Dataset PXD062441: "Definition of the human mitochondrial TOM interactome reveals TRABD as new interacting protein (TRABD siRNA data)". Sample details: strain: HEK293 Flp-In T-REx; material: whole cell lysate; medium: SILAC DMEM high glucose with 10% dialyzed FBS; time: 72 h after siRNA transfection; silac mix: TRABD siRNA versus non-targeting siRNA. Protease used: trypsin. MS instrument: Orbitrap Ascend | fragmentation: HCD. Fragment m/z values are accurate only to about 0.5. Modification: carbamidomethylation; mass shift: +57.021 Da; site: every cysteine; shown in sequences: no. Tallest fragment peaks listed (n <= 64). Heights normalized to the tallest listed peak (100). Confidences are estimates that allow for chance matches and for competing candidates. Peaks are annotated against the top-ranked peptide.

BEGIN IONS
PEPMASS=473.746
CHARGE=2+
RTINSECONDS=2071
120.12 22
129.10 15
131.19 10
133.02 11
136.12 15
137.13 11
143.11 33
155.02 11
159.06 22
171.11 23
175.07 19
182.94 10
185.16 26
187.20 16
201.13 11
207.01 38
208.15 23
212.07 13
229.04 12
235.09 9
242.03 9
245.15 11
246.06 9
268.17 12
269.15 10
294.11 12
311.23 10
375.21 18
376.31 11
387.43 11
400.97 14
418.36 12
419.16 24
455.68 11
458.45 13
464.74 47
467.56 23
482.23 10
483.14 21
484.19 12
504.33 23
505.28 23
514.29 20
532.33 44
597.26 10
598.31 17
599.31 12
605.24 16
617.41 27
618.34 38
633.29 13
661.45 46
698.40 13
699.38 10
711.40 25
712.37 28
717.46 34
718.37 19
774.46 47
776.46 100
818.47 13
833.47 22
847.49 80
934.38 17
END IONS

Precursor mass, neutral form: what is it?
The neutral mass is 945.477 Da, from (m/z − 1.00728) × 2.

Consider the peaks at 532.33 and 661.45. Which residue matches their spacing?
A residue mass of 129.04, that of glutamate (E), matches the observed gap of 129.12.

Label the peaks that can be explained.
imm F 120.12, a2 143.11, b2 171.11, y1 185.16, b3-H2O 268.17, y3 419.16, p-H2O^2 464.74, y4-H2O 514.29, y4 532.33, b6-H2O 597.26, y5 661.45, y6 776.46, y7 847.49

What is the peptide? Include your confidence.
VADEISFR(+10) (0.99)

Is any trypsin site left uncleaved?
No.

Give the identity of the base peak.
m/z 776.46 is identified as y6, representing the last 6 residues (DEISFR), charge 1+.

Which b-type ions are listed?
b2.